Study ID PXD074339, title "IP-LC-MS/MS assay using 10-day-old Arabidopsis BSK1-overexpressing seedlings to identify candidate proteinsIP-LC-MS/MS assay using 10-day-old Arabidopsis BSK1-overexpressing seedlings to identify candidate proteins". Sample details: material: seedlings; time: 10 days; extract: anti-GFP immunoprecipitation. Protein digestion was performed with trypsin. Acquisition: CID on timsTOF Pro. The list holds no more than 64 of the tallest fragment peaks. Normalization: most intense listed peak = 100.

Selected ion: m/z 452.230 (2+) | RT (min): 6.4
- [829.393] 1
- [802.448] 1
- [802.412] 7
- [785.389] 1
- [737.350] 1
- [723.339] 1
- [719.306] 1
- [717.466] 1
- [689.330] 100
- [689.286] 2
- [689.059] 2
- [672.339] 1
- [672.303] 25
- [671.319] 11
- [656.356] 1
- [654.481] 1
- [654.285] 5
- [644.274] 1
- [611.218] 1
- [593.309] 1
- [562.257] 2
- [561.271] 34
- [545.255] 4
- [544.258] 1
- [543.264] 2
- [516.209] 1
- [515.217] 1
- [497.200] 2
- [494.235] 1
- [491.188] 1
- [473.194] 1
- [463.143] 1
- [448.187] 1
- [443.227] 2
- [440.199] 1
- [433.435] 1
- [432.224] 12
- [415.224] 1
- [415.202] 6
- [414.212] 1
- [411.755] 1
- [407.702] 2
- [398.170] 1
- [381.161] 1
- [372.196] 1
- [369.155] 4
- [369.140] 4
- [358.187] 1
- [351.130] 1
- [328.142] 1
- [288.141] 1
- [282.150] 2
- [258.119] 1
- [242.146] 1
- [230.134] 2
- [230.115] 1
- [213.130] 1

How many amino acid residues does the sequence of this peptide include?
The peptide is 7 residues long.

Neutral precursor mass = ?
902.445 Da, which is the difference m/z − 1.00728 multiplied by 2.

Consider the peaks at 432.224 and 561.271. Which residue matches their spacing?
Gap: 129.047 | Match: glutamate (E) | Residue mass: 129.043

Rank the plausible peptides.
TLQEQER
Confidence: strong
Runners-up: none in contention

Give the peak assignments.
414.212 -> y3-H2O; 432.224 -> y3; 443.227 -> prec-H2O(2+); 561.271 -> y4; 671.319 -> y5-H2O; 672.303 -> y5-NH3; 689.330 -> y5; 785.389 -> y6-NH3; 802.412 -> y6

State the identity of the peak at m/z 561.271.
Peak at m/z 561.271, assigned y4: the last 4 residues (EQER), charge 1+.

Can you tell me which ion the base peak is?
m/z 689.330, ion y5, the last 5 residues (QEQER), charge 1+.